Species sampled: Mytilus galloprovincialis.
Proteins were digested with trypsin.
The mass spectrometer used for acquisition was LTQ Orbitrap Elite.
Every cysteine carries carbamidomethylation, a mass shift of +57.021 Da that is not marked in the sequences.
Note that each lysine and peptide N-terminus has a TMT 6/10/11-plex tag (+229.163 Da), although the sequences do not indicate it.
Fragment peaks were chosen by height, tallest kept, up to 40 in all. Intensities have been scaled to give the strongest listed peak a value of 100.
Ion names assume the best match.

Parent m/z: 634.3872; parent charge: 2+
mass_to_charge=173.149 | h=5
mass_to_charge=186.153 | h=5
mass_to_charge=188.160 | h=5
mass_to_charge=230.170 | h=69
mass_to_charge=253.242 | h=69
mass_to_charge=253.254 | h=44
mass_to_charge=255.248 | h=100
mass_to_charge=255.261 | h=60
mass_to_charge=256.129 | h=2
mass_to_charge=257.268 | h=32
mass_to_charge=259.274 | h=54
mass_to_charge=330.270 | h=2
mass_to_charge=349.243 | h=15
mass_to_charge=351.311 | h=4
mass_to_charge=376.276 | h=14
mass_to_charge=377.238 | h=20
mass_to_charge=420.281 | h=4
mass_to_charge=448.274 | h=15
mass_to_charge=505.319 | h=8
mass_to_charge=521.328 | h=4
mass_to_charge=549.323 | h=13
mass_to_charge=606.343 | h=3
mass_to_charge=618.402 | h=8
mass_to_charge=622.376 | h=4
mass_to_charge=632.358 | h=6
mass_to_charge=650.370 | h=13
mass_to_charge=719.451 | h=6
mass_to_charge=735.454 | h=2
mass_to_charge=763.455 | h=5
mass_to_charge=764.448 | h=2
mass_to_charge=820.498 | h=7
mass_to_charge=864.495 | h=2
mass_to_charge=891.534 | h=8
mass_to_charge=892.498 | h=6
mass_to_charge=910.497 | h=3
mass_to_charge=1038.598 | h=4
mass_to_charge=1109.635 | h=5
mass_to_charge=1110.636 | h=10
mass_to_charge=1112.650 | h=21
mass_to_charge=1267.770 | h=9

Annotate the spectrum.
* 376.276 = y1+
* 505.319 = y2+
* 618.402 = y3+
* 719.451 = y4+
* 820.498 = y5+
* 891.534 = y6+
* 377.238 = b1+
* 448.274 = b2+
* 549.323 = b3+
* 650.370 = b4+
* 763.455 = b5+
* 892.498 = b6+
* 632.358 = b4-H2O+
* 349.243 = a1+
* 420.281 = a2+
* 521.328 = a3+
* 622.376 = a4+
* 1267.770 = precursor+
* 230.170 = cleaved tag

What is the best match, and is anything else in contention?
1. FATTLEK (0.99)

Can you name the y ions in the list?
y1, y2, y3, y4, y5 and y6.

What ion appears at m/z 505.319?
It is y2+ at m/z 505.319: the last 2 residues (EK), charge 1+.